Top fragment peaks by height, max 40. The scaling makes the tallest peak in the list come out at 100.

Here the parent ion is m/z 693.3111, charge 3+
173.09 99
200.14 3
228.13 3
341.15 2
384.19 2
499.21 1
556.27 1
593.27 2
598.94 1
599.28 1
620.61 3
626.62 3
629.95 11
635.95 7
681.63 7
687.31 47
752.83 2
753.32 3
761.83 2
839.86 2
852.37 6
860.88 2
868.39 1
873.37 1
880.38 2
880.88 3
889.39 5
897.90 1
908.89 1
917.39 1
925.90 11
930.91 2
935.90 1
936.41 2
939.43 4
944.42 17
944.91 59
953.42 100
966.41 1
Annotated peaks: y2 (173.09), a2 (200.14), b2 (228.13), y4-NH3 (341.15), int PTGQ (384.19), y6 (556.27), parent-H2O³⁺ (687.31), b13-H2O²⁺ (752.83), b13-NH3²⁺ (753.32), b13²⁺ (761.83), b15²⁺ (860.88), y16²⁺ (868.39), b16-H2O²⁺ (880.38), b16-NH3²⁺ (880.88), b16²⁺ (889.39), y17-NH3²⁺ (917.39), y17²⁺ (925.90), b17-H2O²⁺ (944.42), b17-NH3²⁺ (944.91), b17²⁺ (953.42)
Sequences that fit: {"QVDAQAQEREHDDPTGQPG": "90%"}
Mods: none; Mass error: +0.9 ppm; Explained intensity: 87%; Observed mass: 2076.911 Da

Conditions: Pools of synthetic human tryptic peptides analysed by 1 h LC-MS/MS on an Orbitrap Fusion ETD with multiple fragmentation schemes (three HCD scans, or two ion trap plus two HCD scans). Precursor fragmentation: HCD. Source: synthetic peptides.